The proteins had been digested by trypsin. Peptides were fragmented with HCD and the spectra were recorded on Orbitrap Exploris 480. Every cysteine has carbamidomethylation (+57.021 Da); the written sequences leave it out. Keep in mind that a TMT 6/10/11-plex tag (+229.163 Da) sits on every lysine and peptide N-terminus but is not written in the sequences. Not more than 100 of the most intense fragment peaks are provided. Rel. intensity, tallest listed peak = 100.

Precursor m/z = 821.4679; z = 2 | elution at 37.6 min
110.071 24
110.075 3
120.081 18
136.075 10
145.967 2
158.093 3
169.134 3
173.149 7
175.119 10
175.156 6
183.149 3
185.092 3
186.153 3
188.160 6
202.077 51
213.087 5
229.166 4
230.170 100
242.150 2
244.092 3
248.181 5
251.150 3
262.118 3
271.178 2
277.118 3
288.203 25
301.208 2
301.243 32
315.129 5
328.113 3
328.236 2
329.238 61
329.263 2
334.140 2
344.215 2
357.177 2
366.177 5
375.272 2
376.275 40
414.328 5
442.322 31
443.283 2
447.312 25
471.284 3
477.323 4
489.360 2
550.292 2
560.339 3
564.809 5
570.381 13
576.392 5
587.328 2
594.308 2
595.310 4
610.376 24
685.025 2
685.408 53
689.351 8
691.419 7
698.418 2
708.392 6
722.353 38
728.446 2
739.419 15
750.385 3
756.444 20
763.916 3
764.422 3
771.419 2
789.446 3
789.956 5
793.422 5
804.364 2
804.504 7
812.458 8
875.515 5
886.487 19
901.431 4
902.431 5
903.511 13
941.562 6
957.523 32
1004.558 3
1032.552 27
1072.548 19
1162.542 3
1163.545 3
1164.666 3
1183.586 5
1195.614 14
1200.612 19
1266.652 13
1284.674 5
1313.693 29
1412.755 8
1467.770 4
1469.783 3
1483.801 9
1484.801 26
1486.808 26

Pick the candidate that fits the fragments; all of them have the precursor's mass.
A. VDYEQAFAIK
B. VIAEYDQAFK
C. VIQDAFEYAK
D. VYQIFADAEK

Best fit: C
The b and y ions that match come to 5 for A, 6 for B, 18 for C and 4 for D.

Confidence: almost certain, 99%
Annotated peaks:
tag ion 230.170
b1 329.238
b4 685.408
y1 376.275
y6 957.523
a1 301.243
b2 442.322
y9 1313.693
b7 1032.552
y2 447.312
y3 610.376
b5 756.444
y5 886.487
y7 1072.548
y8 1200.612
F immonium 120.081
y4 739.419
b8 1195.614
b6 903.511
b3 570.381
b9 1266.652
Y immonium 136.075
parent-H2O^2+ 812.458
a2 414.328
internal QDA 315.129
a6 875.515
y8-NH3 1183.586
internal FE 277.118
a7 1004.558
internal QD 244.092
internal IQD 357.177
internal IQ 242.150
internal DAF 334.140
a5 728.446